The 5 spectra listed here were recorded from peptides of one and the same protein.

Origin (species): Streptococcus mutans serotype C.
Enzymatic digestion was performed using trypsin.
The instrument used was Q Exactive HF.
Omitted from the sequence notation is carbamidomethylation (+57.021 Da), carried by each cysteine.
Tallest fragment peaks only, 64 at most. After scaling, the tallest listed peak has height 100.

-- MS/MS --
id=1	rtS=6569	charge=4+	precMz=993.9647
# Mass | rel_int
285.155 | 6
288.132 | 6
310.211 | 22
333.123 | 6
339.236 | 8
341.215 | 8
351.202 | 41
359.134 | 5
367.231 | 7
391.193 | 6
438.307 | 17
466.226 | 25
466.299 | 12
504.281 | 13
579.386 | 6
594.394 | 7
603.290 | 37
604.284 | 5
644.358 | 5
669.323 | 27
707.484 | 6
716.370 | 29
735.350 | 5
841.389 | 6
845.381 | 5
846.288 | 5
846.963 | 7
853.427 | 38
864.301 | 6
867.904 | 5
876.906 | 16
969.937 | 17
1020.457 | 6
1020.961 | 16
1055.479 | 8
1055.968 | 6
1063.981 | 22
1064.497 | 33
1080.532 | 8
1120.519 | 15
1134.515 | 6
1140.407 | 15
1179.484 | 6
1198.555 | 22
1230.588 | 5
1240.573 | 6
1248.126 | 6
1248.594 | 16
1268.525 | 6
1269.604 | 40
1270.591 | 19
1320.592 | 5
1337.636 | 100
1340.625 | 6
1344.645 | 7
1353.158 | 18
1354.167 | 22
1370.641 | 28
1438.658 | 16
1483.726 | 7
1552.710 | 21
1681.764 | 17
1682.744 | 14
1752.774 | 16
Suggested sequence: ATGM(+15.99)QDEDFEKPIVGVISTWAENTPCNIHLHDFGK
Chance of being right: 0.99
Next best: nothing close
Interpreted peaks:
y(11): 1337.636
y(3): 351.202
y(7): 853.427
y(5): 603.290
y(6): 716.370
y(11)^2: 669.323
y(4): 466.226
y(18)^2: 1063.981
y(21)^2: 1198.555
PIV internal: 310.211
y(13): 1552.710
y(24)^2: 1353.158
y(16)^2: 969.937
y(14): 1681.764
KPIV internal: 438.307
y(32)^3: 1248.594
b(26)-NH3^2: 1438.658
y(15): 1752.774
y(15)^2: 876.906
y(19)^2: 1120.519
b(10): 1140.407
PIVGV internal: 466.299
KPI internal: 339.236
y(18)-NH3^2: 1055.479
PIVG internal: 367.231
y(24)-NH3^2: 1344.645
y(22)^2: 1248.126
PIVGVI internal: 579.386
y(14)^2: 841.389
b(8): 864.301
y(10): 1240.573
b(11): 1268.525
TW internal: 288.132
y(17)^2: 1020.457
GM(+15.99)Q internal: 333.123
y(15)-H2O^2: 867.904
y(11)-NH3: 1320.592
b(4)-H2O: 359.134
b(8)-H2O: 846.288

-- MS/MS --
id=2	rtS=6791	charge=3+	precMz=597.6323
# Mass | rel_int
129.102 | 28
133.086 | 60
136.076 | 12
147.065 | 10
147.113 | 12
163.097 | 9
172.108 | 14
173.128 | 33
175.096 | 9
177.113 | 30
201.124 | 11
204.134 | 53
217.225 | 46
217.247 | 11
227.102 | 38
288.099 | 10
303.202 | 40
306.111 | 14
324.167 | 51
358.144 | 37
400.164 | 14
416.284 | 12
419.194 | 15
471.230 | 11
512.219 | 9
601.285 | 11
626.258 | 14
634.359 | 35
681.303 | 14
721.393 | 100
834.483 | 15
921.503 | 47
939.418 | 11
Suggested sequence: GGPGMPEMLSLSSMIVGK
Chance of being right: 0.99
Next best: nothing close
Interpreted peaks:
y(7): 721.393
y(2): 204.134
y(9): 921.503
y(3): 303.202
PE internal: 227.102
MPE internal: 358.144
y(6): 634.359
LS-CO internal: 173.128
y(1)-H2O: 129.102
y(8): 834.483
LSSM internal: 419.194
b(7): 626.258
SSM internal: 306.111
b(5): 400.164
y(1): 147.113
y(4): 416.284
PEML internal: 471.230
LS internal: 201.124
SSM-H2O internal: 288.099
PGMPE internal: 512.219

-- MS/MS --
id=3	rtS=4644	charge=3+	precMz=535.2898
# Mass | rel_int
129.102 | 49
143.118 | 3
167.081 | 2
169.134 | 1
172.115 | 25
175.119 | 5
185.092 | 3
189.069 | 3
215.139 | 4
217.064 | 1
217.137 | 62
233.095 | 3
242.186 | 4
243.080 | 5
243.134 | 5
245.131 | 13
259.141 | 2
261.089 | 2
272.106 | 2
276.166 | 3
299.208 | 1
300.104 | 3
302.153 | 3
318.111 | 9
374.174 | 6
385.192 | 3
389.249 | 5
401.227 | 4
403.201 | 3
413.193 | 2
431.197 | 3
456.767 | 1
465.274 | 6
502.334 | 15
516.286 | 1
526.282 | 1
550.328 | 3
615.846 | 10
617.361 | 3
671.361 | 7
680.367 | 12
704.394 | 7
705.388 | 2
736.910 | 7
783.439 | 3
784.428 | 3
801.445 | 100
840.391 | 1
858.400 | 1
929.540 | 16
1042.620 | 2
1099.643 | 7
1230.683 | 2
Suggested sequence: MLEMGLKPSDILTR
Chance of being right: 0.99
Next best: nothing close
Interpreted peaks:
y(7): 801.445
a(2): 217.137
y(8): 929.540
y(4): 502.334
b(2): 245.131
y(12)^2: 680.367
y(11)^2: 615.846
EMG internal: 318.111
y(12)-H2O^2: 671.361
y(6): 704.394
y(13)^2: 736.910
y(10): 1099.643
y(8)^2: 465.274
b(3): 374.174
LE internal: 243.134
y(3): 389.249
y(1): 175.119
EM-H2O internal: 243.080
LT internal: 215.139
LK internal: 242.186
y(7)^2: 401.227
y(5): 617.361
LEMG internal: 431.197
EM-CO internal: 233.095
y(10)^2: 550.328
MG internal: 189.069
PS internal: 185.092
y(2): 276.166
y(7)-H2O: 783.439
MGL internal: 302.153
EM internal: 261.089
y(2)-NH3: 259.141
y(9): 1042.620
y(11): 1230.683
PS-H2O internal: 167.081
GLK internal: 299.208

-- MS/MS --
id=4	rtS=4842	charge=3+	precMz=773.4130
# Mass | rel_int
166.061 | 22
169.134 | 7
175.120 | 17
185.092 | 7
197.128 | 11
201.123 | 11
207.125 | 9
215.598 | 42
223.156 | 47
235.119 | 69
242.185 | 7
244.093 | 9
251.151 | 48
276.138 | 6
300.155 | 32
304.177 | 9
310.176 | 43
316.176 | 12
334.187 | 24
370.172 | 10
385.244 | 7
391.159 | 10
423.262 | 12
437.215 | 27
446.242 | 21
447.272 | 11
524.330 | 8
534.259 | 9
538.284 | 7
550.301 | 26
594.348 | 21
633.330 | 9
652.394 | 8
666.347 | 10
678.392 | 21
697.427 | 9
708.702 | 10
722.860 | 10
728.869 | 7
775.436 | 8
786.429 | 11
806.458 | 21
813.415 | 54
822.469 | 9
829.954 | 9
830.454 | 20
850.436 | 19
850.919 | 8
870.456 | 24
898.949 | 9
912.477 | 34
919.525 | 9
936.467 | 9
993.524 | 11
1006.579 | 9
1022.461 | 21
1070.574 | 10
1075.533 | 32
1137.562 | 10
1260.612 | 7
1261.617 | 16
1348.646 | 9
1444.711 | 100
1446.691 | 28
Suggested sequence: VPHLADLKPSGQYVFQDLYK
Chance of being right: 0.99
Next best: nothing close
Interpreted peaks:
y(12): 1444.711
y(6): 813.415
y(2): 310.176
y(7): 912.477
y(8): 1075.533
LAD internal: 300.155
HLAD internal: 437.215
b(3): 334.187
b(3)-H2O: 316.176
y(3): 423.262
b(2): 197.128
b(4): 447.272
y(12)^2: 722.860
PSGQ internal: 370.172
y(5): 666.347
FQD internal: 391.159
y(16)^2: 936.467
b(6): 633.330
a(2): 169.134
y(10): 1260.612
y(4): 538.284
Probable second peptide in the scan: TGGEFGLPHGLAISIAM(+15.99)QHVIR, charge 3, m/z 774.08; its peaks: y(1) 175.120, y(4) 524.330, y(7) 870.456, y(9) 1070.574, b(12) 1137.562

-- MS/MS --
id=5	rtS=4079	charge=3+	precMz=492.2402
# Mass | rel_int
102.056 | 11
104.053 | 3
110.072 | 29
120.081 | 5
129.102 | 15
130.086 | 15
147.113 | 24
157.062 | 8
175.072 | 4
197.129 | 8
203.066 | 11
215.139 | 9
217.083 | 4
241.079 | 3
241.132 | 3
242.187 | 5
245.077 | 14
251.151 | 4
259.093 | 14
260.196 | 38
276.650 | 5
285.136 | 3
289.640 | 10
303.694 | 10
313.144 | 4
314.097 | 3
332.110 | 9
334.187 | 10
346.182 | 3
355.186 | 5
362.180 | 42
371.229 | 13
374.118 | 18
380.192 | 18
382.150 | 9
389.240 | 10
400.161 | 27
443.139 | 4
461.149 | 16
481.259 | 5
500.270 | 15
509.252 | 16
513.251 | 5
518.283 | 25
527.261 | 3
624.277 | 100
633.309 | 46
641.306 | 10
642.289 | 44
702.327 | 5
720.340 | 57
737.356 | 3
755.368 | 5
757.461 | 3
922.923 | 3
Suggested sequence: ELHFDISDEELK
Chance of being right: 0.99
Next best: nothing close
Interpreted peaks:
b(5)-H2O: 624.277
y(6): 720.340
y(5): 633.309
b(5): 642.289
b(3)-H2O: 362.180
y(2): 260.196
imm(H): 110.072
HFD internal: 400.161
y(4): 518.283
y(1): 147.113
b(3): 380.192
DEE internal: 374.118
b(4)-H2O: 509.252
SDEE internal: 461.149
y(1)-NH3: 130.086
y(1)-H2O: 129.102
y(4)-H2O: 500.270
DE internal: 245.077
EE internal: 259.093
y(3)-H2O: 371.229
SD internal: 203.066
a(1): 102.056
y(3): 389.240
a(2): 215.139
SDE internal: 332.110
y(2)-H2O: 242.187
y(6)-H2O: 702.327
imm(F): 120.081
b(6): 755.368
SD-CO internal: 175.072
DE-CO internal: 217.083
LH internal: 251.151
b(4): 527.261
HF internal: 285.136
SDE-H2O internal: 314.097
b(6)-H2O: 737.356

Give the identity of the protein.
Dihydroxy-acid dehydratase (ilvD, Q8DRT7).

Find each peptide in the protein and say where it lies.
ATGMQDEDFEKPIVGVISTWAENTPCNIHLHDFGK (31-65), MLEMGLKPSDILTR (248-261), VPHLADLKPSGQYVFQDLYK (307-326), GGPGMPEMLSLSSMIVGK (446-463), ELHFDISDEELK (516-527).

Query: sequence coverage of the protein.
99 of 571 residues, which is 17%.